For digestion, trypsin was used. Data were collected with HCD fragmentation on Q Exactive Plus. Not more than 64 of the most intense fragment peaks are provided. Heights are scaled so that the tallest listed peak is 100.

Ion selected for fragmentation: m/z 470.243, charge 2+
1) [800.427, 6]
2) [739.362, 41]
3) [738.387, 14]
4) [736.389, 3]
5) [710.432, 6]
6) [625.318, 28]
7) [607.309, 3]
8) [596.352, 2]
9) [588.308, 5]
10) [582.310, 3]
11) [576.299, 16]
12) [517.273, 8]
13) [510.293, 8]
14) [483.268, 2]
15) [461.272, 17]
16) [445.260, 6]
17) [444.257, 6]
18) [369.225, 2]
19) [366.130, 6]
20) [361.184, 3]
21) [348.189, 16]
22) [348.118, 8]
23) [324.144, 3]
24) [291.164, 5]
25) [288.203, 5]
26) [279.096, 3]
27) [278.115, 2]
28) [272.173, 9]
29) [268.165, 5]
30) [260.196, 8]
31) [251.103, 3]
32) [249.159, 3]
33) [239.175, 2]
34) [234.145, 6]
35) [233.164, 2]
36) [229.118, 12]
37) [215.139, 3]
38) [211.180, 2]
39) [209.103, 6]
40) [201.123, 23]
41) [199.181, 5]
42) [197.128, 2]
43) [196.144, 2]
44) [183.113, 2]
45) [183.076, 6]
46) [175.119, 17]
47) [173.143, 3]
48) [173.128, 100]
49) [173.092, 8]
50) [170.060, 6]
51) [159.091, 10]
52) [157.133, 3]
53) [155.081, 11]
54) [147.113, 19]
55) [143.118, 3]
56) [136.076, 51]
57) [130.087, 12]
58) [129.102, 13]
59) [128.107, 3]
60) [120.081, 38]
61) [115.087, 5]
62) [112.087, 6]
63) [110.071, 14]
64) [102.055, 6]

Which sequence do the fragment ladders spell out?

Given a precursor m/z of 470.243 and a charge of 2+, the neutral mass equals 938.471 Da.

y series, read from the C-terminus, beginning at water plus a proton (19.018):
y1 147.113: +128.095 = K
y2 234.145: +87.032 = S
y3 291.164: +57.019 = G
y4 348.189: +57.025 = G
y5 461.272: +113.083 = L/I
y6 576.299: +115.027 = a mass that would fit D
y7 739.362: +163.063 = Y
From: last y ion; to: whole peptide (MH+); difference: 200.12 = a gap, perhaps L/I + S, or T + V

Putting the steps together: <gap 200.12>Y<gap 115.027>LGGSK. This is not a full sequence. Any L could be I.

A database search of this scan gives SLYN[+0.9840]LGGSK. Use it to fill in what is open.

200.12: SL, 200.116 by calculation
115.027: N[+0.9840], 115.027 by calculation
Peptide mass: 938.471 Da (calculated).

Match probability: 99%
Identified fragments:
| m/z | ion |
|---|---|
| 147.113 | y1 |
| 234.145 | y2 |
| 291.164 | y3 |
| 348.189 | y4 |
| 461.272 | y5 |
| 576.299 | y6 |
| 739.362 | y7 |
| 201.123 | b2 |
| 129.102 | y1-H2O |
| 130.087 | y1-NH3 |
| 183.113 | b2-H2O |
| 173.128 | a2 |
| 229.118 | internal-N[+0.9840]L |
| 251.103 | internal-YN[+0.9840]-CO |
| 279.096 | internal-YN[+0.9840] |
| 136.076 | Imm-Y |